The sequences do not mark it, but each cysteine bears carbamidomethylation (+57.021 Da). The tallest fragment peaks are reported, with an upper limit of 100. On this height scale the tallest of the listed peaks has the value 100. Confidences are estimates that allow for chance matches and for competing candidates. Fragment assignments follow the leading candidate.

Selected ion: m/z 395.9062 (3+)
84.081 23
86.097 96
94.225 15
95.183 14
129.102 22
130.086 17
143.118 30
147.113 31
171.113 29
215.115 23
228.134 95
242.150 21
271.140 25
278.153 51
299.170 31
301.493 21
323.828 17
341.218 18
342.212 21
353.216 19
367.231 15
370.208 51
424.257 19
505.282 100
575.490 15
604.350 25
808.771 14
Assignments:
y1 +K: 147.113
y2 +M: 278.153
y5 +GAV: 505.282
y6 +V: 604.350
b2 +VA: 171.113
b3 +A: 242.150
b4 +V: 341.218
y1-H2O: 129.102
y1-NH3: 130.086
a2: 143.118
int. AVG: 228.134
int. AAVG: 299.170
imm K-NH3: 84.081
imm L/I: 86.097
Candidates: {"VAAVGALVGAVMK": 0.99}
Modifications: none; Chemical formula: C53H96N14O14S; Calculated mass: 1184.6951 Da; Mass error: +1.4 ppm; Bond coverage: 7 of 12; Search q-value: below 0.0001; Observed mass: 1184.697 Da

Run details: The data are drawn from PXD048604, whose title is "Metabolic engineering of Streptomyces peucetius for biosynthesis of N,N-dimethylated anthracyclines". The sample originates from Streptomyces peucetius subsp. caesius. Protease for the digest: trypsin. Data were collected with HCD fragmentation on Q Exactive HF.